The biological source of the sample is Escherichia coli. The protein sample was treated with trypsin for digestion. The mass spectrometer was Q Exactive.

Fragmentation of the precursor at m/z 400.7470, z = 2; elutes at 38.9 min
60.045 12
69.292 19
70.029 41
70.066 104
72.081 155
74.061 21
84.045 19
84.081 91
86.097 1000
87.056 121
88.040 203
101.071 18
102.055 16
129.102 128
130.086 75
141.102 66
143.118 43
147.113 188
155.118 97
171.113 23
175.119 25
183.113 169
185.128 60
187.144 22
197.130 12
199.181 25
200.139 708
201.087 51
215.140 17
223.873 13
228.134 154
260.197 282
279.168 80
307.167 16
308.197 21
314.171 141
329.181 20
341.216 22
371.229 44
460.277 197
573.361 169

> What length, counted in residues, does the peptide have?
7 amino acid residues.

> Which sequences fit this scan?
{"NLIAEIK": "90%"}

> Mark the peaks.
84.045: imm E-18, 84.081: imm K-17, 86.097: imm L/I, 87.056: a1, 102.055: imm E, 129.102: y1-18, 130.086: y1-17, 147.113: y1, 185.128: int IA, 200.139: a2, 201.087: int AE, 228.134: b2, 260.197: y2, 314.171: int IAE, 341.216: b3, 371.229: y3-18, 460.277: y4, 573.361: y5

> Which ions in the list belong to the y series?
y1, y2, y4 and y5.

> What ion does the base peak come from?
The signal at m/z 86.097 corresponds to imm L/I, namely the immonium ion of leucine or isoleucine.

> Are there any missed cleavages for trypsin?
No site was missed.

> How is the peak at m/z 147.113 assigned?
mz=147.113; ion=y1; description=the last residue (K), charge 1+